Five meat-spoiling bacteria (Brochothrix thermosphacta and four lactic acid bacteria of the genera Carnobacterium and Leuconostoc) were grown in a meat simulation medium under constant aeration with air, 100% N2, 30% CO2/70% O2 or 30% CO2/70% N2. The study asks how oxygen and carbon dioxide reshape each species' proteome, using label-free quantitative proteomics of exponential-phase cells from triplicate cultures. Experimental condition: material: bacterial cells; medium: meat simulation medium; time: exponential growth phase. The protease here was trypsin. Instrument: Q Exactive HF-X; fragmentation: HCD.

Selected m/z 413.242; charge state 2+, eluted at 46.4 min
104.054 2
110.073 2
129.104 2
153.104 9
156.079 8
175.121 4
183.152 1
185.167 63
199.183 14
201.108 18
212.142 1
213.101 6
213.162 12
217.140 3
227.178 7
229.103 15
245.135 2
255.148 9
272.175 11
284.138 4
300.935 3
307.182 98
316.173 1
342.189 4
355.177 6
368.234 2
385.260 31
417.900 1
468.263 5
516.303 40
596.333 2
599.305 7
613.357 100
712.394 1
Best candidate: LLMLAAGH
Probability: 0.90
Modified residues: none
Chemical formula: C37H64N10O9S
Calculated mass: 824.4578 Da
Matched intensity: 13%
Backbone bonds with an ion: 7 of 7
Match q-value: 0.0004
Observed mass: 824.469 Da
Marked peaks: 104.054 is immonium M, 110.073 is immonium H, 156.079 is y1, 199.183 is a2, 213.101 is y2, 227.178 is b2, 284.138 is y3, 355.177 is y4, 468.263 is y5, 599.305 is y6, 712.394 is y7